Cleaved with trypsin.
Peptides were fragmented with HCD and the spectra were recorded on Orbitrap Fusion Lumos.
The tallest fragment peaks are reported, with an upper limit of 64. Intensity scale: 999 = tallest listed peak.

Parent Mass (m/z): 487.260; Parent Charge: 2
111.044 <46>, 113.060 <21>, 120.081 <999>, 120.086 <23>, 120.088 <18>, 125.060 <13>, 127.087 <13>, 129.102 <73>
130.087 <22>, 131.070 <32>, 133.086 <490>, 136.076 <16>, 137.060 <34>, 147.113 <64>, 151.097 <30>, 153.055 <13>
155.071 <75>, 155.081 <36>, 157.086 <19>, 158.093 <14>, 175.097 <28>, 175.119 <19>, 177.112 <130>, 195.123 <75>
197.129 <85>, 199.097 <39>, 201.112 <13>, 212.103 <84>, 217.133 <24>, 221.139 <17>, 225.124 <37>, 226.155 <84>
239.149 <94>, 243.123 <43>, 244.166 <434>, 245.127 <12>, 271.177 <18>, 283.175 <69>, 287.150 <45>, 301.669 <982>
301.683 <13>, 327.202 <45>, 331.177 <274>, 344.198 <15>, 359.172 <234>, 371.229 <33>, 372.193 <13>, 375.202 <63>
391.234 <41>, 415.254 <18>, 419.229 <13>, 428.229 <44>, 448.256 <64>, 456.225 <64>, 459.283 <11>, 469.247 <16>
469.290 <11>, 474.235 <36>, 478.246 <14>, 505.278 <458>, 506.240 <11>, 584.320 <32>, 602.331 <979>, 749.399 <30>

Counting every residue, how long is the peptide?
Residues: 9.

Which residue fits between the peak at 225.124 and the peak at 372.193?
The distance between the peaks is 147.069, which fits the residue mass of phenylalanine (F), 147.068.

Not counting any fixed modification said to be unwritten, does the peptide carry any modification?
Yes, the peptide bears cyclisation to pyroglutamate on the N-terminus.

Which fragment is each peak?
147.11	y1
244.17	y2
391.23	y3
448.26	y4
505.28	y5
602.33	y6
301.67	y6^2+
749.40	y7
375.20	y7^2+
225.12	b2
372.19	b3
469.25	b4
129.10	y1-18
130.09	y1-17
226.16	y2-18
197.13	a2
344.20	a3
127.09	int(PG-28)
155.08	int(PG)
212.10	int(PGG)
217.13	int(FP-28)
245.13	int(FP)
359.17	int(FPGG)
456.23	int(PGGFP)
120.08	imm F

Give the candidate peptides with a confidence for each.
#1 [Gln->pyro-Glu]-QLFPGGFPK [99%]

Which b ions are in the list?
b2, b3 and b4.

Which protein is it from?
Collagen alpha-2(XI) chain (COL11A2, P13942), residues 74 to 82.

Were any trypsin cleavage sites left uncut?
Missed cleavages: none.